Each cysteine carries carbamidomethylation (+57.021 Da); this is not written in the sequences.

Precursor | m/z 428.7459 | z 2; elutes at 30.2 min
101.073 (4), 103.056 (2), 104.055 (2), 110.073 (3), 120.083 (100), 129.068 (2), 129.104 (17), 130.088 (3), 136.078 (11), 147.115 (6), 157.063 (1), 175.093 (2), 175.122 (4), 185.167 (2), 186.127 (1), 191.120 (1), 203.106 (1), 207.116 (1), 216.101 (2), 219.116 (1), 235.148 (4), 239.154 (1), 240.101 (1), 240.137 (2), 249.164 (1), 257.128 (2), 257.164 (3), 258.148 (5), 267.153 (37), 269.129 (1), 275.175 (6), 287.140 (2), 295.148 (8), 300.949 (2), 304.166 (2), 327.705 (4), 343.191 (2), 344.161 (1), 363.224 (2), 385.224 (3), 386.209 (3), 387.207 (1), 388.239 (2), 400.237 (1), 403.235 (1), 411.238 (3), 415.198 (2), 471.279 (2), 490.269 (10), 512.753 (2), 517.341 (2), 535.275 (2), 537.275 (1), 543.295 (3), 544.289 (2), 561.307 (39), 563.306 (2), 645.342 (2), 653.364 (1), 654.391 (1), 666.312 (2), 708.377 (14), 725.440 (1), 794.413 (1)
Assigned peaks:
- y1 +K, 147.12
- y5, 517.34
- y6^2 +H, 327.71
- y7 +A, 725.44
- y7^2, 363.22
- y1-18, 129.10
- y1-17, 130.09
- a2, 175.09
- imm(M), 104.06
- imm(H), 110.07
Assignment: MAHSIGLK (fairly confident, 90%)
Modified residues: none; Formula: C37H65N11O10S; Precursor mass error: +15.8 ppm; Matched intensity: 12%; Taxon: Carnobacterium maltaromaticum; Order not fixed by the main ion series: S4-L7
Another precursor seems to contribute: FFASQQK [z=2] - y2 275.18, b2 295.15, y3 403.24, y4 490.27, y5 561.31, y6 708.38

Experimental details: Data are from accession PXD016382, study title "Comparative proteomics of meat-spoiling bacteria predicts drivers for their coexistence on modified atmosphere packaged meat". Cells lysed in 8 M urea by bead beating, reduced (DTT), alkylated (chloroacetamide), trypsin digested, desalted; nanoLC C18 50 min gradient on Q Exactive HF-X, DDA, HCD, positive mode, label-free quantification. Sample details: material: bacterial cells; medium: meat simulation medium; time: exponential growth phase. Enzyme used for proteolysis: trypsin. Fragmentation was carried out by HCD, with Q Exactive HF-X as the instrument.